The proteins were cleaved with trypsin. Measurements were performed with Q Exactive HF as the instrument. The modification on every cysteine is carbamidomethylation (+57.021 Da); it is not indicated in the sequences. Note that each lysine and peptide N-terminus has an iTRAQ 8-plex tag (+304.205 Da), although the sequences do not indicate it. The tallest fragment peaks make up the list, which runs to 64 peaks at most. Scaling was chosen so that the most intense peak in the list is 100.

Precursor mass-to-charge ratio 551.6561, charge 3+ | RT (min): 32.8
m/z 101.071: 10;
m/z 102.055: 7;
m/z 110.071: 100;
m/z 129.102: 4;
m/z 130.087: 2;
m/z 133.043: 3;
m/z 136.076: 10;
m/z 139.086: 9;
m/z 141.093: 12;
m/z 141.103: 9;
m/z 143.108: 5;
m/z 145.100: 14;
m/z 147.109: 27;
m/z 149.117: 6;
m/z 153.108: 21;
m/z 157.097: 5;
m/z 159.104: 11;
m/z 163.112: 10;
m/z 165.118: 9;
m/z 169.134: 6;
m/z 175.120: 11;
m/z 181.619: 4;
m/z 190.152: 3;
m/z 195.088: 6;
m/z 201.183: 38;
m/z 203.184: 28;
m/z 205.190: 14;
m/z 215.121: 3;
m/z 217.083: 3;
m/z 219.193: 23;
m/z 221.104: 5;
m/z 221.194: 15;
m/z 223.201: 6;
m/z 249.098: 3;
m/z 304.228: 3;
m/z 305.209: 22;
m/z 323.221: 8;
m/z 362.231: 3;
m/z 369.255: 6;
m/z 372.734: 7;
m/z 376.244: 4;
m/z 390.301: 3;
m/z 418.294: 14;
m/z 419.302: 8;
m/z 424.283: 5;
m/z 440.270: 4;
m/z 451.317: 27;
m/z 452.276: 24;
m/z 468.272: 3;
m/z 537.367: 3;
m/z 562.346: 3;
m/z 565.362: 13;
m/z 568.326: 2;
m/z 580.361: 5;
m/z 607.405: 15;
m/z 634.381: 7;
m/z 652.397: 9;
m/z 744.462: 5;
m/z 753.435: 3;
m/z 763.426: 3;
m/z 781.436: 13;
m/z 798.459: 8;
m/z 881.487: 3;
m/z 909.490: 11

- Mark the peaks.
  451.317 y1, 607.405 y3, 744.462 y4, 372.734 y4²⁺, 452.276 b1, 565.362 b2, 652.397 b3, 781.436 b4, 909.490 b5, 634.381 b3-H2O, 763.426 b4-H2O, 424.283 a1, 537.367 a2, 101.071 immonium Q, 102.055 immonium E, 110.071 immonium H, 305.209 cleaved tag

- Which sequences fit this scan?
  FLSEQHGVK
How sure: 0.99
Other possibilities: none found

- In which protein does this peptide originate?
  heparosan-N-sulfate-glucuronate 5-epimerase (A0A8C2RJJ8), residues 479 to 487; the same sequence is also encoded elsewhere (other genes: 1).